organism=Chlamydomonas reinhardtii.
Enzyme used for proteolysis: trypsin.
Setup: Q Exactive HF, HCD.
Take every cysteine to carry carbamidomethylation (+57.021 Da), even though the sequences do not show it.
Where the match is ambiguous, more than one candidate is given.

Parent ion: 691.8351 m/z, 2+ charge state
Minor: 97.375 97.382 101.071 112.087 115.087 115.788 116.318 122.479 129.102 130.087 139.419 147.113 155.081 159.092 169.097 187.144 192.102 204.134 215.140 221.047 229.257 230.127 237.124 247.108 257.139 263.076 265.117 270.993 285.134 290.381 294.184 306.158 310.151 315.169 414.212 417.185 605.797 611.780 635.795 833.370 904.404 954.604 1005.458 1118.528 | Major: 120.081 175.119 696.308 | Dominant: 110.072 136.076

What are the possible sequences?
YTLTAHFNEMR
Match confidence: 99%

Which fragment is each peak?
175.119 → y1
306.158 → y2
696.308 → y5
833.370 → y6
417.185 → y6²⁺
904.404 → y7
1005.458 → y8
1118.528 → y9
265.117 → b2
247.108 → b2-H2O
237.124 → a2
187.144 → TL-CO internal
215.140 → TL internal
257.139 → HF-CO internal
285.134 → HF internal
310.151 → TAH internal
110.072 → H immonium
112.087 → R-NH3 immonium
120.081 → F immonium
136.076 → Y immonium

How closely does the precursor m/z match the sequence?
The error is +7.8 ppm relative to the theoretical m/z of 691.8297.

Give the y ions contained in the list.
y1, y2, y5, y6, y7, y8 and y9.

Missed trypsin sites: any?
None.